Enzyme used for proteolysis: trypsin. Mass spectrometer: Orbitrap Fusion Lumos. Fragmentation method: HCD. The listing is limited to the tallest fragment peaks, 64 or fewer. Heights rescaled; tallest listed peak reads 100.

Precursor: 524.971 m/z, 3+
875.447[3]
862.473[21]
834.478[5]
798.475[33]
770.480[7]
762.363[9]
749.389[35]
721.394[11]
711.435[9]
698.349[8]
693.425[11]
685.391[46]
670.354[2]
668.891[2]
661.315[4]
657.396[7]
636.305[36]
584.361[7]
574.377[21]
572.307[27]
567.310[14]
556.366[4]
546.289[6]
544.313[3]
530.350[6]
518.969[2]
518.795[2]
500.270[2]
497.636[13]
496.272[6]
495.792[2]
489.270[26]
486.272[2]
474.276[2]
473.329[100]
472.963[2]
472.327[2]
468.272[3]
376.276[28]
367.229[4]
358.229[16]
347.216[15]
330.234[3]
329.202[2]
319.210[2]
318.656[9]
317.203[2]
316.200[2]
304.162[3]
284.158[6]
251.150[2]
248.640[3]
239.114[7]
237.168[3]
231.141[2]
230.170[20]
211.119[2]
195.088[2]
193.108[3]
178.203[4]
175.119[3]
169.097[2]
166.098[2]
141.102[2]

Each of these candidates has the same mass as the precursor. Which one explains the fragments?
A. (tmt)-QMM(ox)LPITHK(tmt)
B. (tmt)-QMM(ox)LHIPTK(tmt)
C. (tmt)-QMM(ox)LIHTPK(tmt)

Answer: C

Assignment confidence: very strong, 98%
Ions assigned:
ion	m/z
y2	473.329
b4-CH4SO	685.391
b3	636.305
b4	749.389
b5-CH4SO	798.475
y1	376.276
b3-CH4SO	572.307
b2	489.270
b5	862.473
y3	574.377
whole tag	230.170
b1	358.229
y4-H2O++	347.216
y4-H2O	693.425
a4	721.394
y4	711.435
internal HT	239.114
a5	834.478
y3-H2O	556.366
y2++	237.168
a1	330.234
b6++	500.270
parent-H2O+++	518.969
internal HT-CO	211.119
internal IH	251.150